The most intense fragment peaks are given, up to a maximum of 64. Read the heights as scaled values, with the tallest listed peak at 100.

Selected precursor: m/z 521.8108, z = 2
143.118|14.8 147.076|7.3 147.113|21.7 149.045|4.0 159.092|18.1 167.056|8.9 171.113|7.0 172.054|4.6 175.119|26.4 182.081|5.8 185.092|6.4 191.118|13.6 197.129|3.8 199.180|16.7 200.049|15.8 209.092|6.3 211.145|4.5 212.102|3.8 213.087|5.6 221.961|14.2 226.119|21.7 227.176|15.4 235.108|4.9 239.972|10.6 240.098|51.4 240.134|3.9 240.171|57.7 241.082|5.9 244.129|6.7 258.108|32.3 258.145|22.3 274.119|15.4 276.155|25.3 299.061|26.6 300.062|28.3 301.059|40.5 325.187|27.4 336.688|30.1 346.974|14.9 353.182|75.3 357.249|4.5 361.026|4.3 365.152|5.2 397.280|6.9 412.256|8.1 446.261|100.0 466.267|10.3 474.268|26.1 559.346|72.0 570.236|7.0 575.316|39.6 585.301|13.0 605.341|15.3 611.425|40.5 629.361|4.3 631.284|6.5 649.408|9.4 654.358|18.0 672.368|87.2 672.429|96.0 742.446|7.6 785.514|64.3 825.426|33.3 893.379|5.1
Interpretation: EQILIGLEK
Reliability: 99%
Next best: n/a
PTMs: none; Elemental formula: C47H83N11O15; Precursor error: +0.0 ppm; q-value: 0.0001; From protein: Terminal uridylyltransferase 4 (Tut4, B2RX14); Protein positions: 990-998; Observed mass: 1041.607 Da; Order not fixed by the main ion series: E1-Q2, G6-L7
Matched peaks: internal-IG-28 143.118, y1 147.113, internal-IG 171.113, internal-IL-28 199.180, internal-IL 227.176, b2-18 240.098, b2-17 241.082, b2 258.108, y2-18 258.145, y2 276.155, b3-18 353.182, internal-ILIG 397.280, y4 446.261, b4-18 466.267, y5 559.346, y6 672.429, y7 785.514

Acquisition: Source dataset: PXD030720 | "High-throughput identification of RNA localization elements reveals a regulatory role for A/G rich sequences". Species: Mus musculus. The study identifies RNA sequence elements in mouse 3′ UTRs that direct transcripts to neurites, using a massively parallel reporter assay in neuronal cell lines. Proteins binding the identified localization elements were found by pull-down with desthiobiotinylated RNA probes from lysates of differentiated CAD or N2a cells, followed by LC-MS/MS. Sample details: material: RNA pull-down eluate from differentiated neuronal cell lysate; extract: desthiobiotinylated RNA affinity purification. Cleaved with trypsin. Instrument used: Q Exactive HF. These are deconvoluted peaks, so an ion of higher charge, the precursor included, can appear at its 1+ m/z.